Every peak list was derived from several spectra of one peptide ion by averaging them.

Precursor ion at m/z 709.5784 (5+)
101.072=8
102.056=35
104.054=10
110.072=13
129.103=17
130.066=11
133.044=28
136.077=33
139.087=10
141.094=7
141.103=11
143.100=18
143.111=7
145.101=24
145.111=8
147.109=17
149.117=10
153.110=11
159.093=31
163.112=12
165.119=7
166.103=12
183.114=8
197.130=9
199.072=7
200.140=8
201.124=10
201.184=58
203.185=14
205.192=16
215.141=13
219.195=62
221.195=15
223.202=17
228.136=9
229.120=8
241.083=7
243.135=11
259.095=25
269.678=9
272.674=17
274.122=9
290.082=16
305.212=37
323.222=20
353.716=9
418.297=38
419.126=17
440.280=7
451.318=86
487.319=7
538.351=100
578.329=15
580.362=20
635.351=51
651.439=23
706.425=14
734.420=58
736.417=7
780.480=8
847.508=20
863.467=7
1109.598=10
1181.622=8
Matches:
#1 (+304.21)-LC(+57.02)GVIFDWDK(+304.21)YNLELC(+57.02)EEISK(+304.21) (prob. 99%)
PTMs: an iTRAQ 8-plex tag on the N-terminus, carbamidomethylation on C2, an iTRAQ 8-plex tag on K10, carbamidomethylation on C16 and an iTRAQ 8-plex tag on K21
Chemical formula: C139[13C]21H251N36[15N]3O46S2
Share of listed intensity explained: 49%
Order not fixed by the main ion series: F6-D7, W8-E14, L15-E17
Fragment assignments:
101.072=8 unassigned
102.056=35 immonium E
104.054=10 unassigned
110.072=13 unassigned
129.103=17 unassigned
130.066=11 unassigned
133.044=28 immonium C(cam)
136.077=33 immonium Y
139.087=10 unassigned
141.094=7 unassigned
141.103=11 unassigned
143.100=18 unassigned
143.111=7 unassigned
145.101=24 unassigned
145.111=8 unassigned
147.109=17 unassigned
149.117=10 unassigned
153.110=11 unassigned
159.093=31 immonium W
163.112=12 unassigned
165.119=7 unassigned
166.103=12 unassigned
183.114=8 unassigned
197.130=9 unassigned
199.072=7 unassigned
200.140=8 unassigned
201.124=10 unassigned
201.184=58 unassigned
203.185=14 unassigned
205.192=16 unassigned
215.141=13 unassigned
219.195=62 unassigned
221.195=15 unassigned
223.202=17 unassigned
228.136=9 unassigned
229.120=8 unassigned
241.083=7 unassigned
243.135=11 unassigned
259.095=25 unassigned
269.678=9 y2^2
272.674=17 unassigned
274.122=9 unassigned
290.082=16 unassigned
305.212=37 intact tag
323.222=20 unassigned
353.716=9 unassigned
418.297=38 b1
419.126=17 int(C(+57.02)EE)
440.280=7 unassigned
451.318=86 y1
487.319=7 unassigned
538.351=100 y2
578.329=15 b2
580.362=20 unassigned
635.351=51 b3
651.439=23 y3
706.425=14 a4
734.420=58 b4
736.417=7 unassigned
780.480=8 y4
847.508=20 b5
863.467=7 unassigned
1109.598=10 b7
1181.622=8 b14^2

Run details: The sample was prepared from Escherichia coli. Tandem mass spectra were obtained by HCD.